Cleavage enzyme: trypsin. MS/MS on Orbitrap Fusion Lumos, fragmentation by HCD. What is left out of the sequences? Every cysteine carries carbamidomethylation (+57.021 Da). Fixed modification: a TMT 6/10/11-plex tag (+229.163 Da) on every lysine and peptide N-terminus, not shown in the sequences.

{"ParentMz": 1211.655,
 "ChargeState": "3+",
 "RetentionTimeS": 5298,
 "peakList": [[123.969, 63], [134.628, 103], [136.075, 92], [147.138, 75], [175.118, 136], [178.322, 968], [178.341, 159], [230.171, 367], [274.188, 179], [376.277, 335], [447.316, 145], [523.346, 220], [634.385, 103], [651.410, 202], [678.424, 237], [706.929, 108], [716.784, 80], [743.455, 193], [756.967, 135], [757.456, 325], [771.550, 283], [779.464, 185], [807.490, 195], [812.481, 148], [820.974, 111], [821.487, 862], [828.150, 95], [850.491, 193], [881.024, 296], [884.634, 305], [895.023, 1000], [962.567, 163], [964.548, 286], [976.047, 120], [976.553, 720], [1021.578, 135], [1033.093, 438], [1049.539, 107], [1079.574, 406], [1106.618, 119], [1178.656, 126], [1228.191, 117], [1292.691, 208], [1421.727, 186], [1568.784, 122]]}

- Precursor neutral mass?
  By the relation M = (m/z − 1.00728) × 3, M is 3631.943 Da.

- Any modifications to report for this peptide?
  None.

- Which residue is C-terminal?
  Lysine, K.

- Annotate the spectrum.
  y(1)+: 376.277
y(2)+: 523.346
y(3)+: 651.410
y(4)+: 779.464
y(5)+: 850.491
y(6)+: 964.548
y(7)+: 1079.574
y(8)+: 1178.656
y(9)+: 1292.691
y(10)+: 1421.727
y(11)+: 1568.784
b(3)+: 771.550
b(4)+: 884.634
b(9)++: 678.424
b(10)++: 706.929
b(11)++: 757.456
b(12)++: 821.487
b(13)++: 895.023
b(14)++: 976.553
b(15)++: 1033.093
b(16)++: 1106.618
b(18)++: 1228.191
y(3)-NH3+: 634.385
b(12)-H2O++: 812.481
immonium Y: 136.075
cleaved tag: 230.171

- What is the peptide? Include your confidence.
  ALKLPSTGEGTQFYLFENVDNAQQFK (confidence 0.99)

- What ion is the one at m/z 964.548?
  Identity of m/z 964.548: y(6)+ - the last 6 residues (NAQQFK), charge 1+.